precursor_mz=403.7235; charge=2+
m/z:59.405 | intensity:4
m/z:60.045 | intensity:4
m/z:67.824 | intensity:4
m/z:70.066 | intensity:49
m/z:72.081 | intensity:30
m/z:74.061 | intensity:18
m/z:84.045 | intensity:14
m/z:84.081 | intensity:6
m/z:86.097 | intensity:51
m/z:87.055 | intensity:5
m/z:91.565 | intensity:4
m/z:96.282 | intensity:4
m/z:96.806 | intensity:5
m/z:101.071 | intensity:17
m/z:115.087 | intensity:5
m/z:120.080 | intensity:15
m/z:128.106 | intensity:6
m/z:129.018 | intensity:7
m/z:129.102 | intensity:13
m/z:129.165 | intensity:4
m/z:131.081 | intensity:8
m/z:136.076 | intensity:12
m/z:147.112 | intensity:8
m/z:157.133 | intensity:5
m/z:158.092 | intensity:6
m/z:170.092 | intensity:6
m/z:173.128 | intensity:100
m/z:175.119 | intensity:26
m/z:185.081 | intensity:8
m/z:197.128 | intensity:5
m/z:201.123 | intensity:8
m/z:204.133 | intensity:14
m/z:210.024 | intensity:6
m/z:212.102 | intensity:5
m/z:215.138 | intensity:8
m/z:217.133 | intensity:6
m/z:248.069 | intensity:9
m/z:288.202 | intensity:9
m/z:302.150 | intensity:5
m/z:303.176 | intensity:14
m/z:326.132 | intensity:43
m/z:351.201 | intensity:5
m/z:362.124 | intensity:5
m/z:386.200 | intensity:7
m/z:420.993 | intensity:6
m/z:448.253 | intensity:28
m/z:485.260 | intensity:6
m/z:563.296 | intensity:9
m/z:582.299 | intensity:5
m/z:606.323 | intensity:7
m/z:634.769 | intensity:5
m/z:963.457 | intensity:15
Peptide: TVSAPFGK
Probability: 80%
Not ruled out: another sequence or form 20%
Observed mass: 805.432 Da
Fragment annotation:
147.112	y1
204.133	y2
351.201	y3
448.253	y4
606.323	y6
201.123	b2
129.102	y1-H2O
74.061	a1
173.128	a2
302.150	int PFG
60.045	imm. S
70.066	imm. P
72.081	imm. V
84.081	imm. K-NH3
120.080	imm. F

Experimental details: Source organism: Rattus norvegicus. Recorded for this sample: material: bone marrow mesenchymal stem cells (lysate); pull-down: anti-IPO7 antibody; extract: immunoprecipitate. The peptides come from proteins digested with trypsin. Instrument = Q Exactive. Multiply charged fragments may be listed at their singly charged m/z, since the data were charge-deconvoluted.